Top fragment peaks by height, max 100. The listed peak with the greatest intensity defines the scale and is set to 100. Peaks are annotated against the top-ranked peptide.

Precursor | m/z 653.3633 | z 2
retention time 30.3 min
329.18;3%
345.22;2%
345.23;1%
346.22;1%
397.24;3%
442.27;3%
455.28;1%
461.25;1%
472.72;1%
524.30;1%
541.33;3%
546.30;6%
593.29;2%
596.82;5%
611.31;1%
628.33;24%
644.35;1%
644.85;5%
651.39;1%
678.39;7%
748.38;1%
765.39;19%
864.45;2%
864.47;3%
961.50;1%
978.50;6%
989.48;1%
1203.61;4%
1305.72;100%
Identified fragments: {"y3": 345.22, "y6": 628.33, "y7": 765.39, "y8": 864.47, "y9": 978.50, "y10(2+)": 546.30, "y11(2+)": 596.82, "b4": 442.27, "b5": 541.33, "b6": 678.39, "b9": 961.50, "y6-17": 611.31, "y7-17": 748.38, "b5-17": 524.30, "prec-18(2+)": 644.35, "prec-17(2+)": 644.85, "prec": 1305.72, "internal TLN": 329.18}
Hits:
#1 ITLNVHPADGVR[Methyl], probability 80%
#2 ITLNVHPAD[Methyl]GVR, probability 5%
Precursor neutral mass: 1304.712 Da

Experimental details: Peptides were generated by digestion with trypsin.